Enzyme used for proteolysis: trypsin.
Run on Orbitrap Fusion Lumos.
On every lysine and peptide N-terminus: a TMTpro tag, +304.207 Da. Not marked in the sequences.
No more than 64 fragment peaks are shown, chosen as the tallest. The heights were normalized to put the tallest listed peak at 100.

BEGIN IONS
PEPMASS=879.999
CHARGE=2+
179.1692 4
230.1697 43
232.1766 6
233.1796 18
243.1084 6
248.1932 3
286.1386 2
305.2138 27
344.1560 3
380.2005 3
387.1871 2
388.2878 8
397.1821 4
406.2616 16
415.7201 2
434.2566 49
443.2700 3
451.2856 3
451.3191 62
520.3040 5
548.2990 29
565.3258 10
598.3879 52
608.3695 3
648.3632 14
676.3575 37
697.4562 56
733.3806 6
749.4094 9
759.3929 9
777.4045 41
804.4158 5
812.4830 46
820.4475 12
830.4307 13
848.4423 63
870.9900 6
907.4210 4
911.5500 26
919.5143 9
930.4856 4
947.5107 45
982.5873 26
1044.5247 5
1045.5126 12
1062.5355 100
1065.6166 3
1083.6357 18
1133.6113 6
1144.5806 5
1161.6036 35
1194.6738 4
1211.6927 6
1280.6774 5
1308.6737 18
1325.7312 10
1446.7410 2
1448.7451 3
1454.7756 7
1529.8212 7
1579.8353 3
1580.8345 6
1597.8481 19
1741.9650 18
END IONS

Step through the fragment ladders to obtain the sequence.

Neutral mass 1757.983 Da (precursor m/z 879.999, 2+).

Take water plus a proton (19.018) as the start and read the y series from the C-terminus:
y1 451.3191: +432.3013 = K(+304.21)
y2 598.3879: +147.0688 = F
y3 697.4562: +99.0683 = V
y4 812.4830: +115.0268 = D
y5 911.5500: +99.0670 = V
y6 982.5873: +71.0373 = A
y7 1083.6357: +101.0484 = T
y8 1211.6927: +128.0570 = Q
y9 1325.7312: +114.0385 = N
What remains between the final y ion and the whole peptide (MH+)? 433.26 = E with the terminal +304.21

b-ion series, N-terminus onward, starting at 1.007 (a proton):
b1 434.2566: +433.2493 = E with the terminal +304.21
b2 548.2990: +114.0424 = N
b3 676.3575: +128.0585 = Q
b4 777.4045: +101.0470 = T
b5 848.4423: +71.0378 = A
b6 947.5107: +99.0684 = V
b7 1062.5355: +115.0248 = D
b8 1161.6036: +99.0681 = V
b9 1308.6737: +147.0701 = F
From the last b ion to the whole peptide (MH+, less water): 432.31 = K(+304.21)

Record: peptide ENQTAVDVFK, matched; mass 1757.981 Da, calculated.

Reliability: almost certain, 99%
Labelled peaks: 1062.5355 b7, 848.4423 b5, 451.3191 y1, 697.4562 y3, 598.3879 y2, 434.2566 b1, 812.4830 y4, 947.5107 b6, 777.4045 b4, 676.3575 b3, 1161.6036 b8, 548.2990 b2, 305.2138 intact tag, 982.5873 y6, 911.5500 y5, 1083.6357 y7, 1308.6737 b9, 406.2616 a1, 648.3632 a3, 830.4307 b5-H2O, 1045.5126 b7-NH3, 820.4475 a5, 1325.7312 y9, 749.4094 a4, 919.5143 a6, 759.3929 b4-H2O, 1211.6927 y8, 870.9900 prec-H2O(2+), 243.1084 int(NQ), 1133.6113 a8, 520.3040 a2, 1144.5806 b8-NH3, 1280.6774 a9, 1044.5247 b7-H2O, 930.4856 b6-NH3, 1194.6738 y8-NH3, 344.1560 int(NQT), 1065.6166 y7-H2O, 286.1386 int(AVD), 387.1871 int(TAVD)